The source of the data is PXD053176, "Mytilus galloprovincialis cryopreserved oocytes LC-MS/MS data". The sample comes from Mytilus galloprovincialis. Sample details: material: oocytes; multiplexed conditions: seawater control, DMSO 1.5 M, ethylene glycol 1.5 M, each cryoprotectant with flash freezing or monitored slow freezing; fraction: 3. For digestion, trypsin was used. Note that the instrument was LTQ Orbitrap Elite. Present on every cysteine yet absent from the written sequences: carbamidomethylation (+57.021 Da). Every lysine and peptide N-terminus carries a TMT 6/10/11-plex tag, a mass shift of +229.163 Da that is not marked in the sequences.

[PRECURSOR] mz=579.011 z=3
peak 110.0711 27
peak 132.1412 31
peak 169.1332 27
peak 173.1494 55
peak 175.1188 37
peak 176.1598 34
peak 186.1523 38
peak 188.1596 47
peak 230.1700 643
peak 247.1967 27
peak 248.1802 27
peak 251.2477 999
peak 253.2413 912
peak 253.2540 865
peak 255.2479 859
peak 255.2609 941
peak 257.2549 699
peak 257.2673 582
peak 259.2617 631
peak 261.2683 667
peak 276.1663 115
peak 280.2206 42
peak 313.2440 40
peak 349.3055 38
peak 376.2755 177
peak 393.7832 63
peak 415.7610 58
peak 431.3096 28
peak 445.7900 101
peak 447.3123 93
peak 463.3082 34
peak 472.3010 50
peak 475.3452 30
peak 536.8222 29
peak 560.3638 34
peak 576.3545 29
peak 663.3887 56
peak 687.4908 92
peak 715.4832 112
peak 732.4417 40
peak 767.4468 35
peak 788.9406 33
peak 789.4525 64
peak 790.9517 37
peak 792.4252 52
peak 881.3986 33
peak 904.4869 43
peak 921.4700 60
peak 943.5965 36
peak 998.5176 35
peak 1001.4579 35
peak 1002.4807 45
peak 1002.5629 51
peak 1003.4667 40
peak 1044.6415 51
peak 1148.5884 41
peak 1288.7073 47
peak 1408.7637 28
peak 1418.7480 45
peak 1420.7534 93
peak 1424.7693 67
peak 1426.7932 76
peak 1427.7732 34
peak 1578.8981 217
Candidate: KQVEESEAK
Conf.: good, 90%
Formula: C67[13C]12H134N15[15N]3O24; Share of listed intensity explained: 14%; Backbone bonds with an ion: 8 of 8; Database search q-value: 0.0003; Neutral mass: 1734.011 Da
What each peak is: {"376.2755": "y1+", "447.3123": "y2+", "576.3545": "y3+", "663.3887": "y4+", "792.4252": "y5+", "921.4700": "y6+", "1148.5884": "y8+", "715.4832": "b2+", "943.5965": "b4+", "472.3010": "b4++", "536.8222": "b5++", "1288.7073": "b7+", "687.4908": "a2+", "230.1700": "tag ion"}